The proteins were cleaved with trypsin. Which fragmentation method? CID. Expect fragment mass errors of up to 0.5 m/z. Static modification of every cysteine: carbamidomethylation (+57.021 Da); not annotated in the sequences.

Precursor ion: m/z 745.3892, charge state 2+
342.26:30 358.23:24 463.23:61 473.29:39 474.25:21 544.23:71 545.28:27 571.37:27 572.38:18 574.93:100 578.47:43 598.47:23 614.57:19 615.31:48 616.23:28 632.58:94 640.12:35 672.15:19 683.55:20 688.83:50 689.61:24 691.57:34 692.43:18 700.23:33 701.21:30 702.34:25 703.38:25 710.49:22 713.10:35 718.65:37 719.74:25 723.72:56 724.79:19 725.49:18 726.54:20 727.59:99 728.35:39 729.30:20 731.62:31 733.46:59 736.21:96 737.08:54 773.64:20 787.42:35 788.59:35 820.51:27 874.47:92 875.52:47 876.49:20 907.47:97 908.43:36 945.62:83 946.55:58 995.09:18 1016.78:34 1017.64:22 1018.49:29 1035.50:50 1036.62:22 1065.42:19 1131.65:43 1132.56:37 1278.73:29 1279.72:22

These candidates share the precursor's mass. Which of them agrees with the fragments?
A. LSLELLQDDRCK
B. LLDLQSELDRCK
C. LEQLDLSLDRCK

LLDLQSELDRCK (B). Matching b and y ions: 4 for A, 11 for B and 5 for C.

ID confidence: confident, 99%
Peaks accounted for: [(342.26, "b3"), (463.23, "y3"), (574.93, "y9(2+)"), (578.47, "y4"), (632.58, "y10(2+)"), (688.83, "y11(2+)"), (691.57, "y5"), (692.43, "y5 13C"), (736.21, "prec-H2O(2+)"), (820.51, "y6"), (907.47, "y7"), (908.43, "y7 13C"), (1018.49, "y8-NH3"), (1035.50, "y8"), (1036.62, "y8 13C")]